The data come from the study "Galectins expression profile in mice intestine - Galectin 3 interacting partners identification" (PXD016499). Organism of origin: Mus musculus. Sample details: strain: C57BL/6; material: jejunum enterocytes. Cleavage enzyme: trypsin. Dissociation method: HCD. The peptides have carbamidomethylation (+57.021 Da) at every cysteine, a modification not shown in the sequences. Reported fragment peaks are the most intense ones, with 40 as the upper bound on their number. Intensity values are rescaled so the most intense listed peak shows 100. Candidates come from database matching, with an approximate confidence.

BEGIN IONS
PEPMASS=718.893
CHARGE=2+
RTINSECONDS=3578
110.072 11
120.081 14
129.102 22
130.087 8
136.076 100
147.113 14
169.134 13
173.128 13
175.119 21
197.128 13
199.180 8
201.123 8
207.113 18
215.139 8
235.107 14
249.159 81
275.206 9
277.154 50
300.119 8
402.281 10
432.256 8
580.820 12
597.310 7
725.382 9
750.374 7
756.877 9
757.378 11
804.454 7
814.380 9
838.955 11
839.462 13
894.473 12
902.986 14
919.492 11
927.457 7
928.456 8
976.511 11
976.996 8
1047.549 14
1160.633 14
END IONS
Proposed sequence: YLLQDTWLEKK (0.99)
Chemical formula: C68H105N15O19
Share of listed intensity explained: 53%
Bond coverage: 6 of 10
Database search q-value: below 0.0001
From protein: ERO1-like protein alpha (Ero1a, Q8R180)
Taxon: Mus musculus
Explained peaks:
129.10,y1-18
130.09,y1-17
136.08,Imm-Y
147.11,y1
249.16,a2
275.21,y2
277.15,b2
580.82,y9^2
804.45,y6
919.49,y7
1047.55,y8
1160.63,y9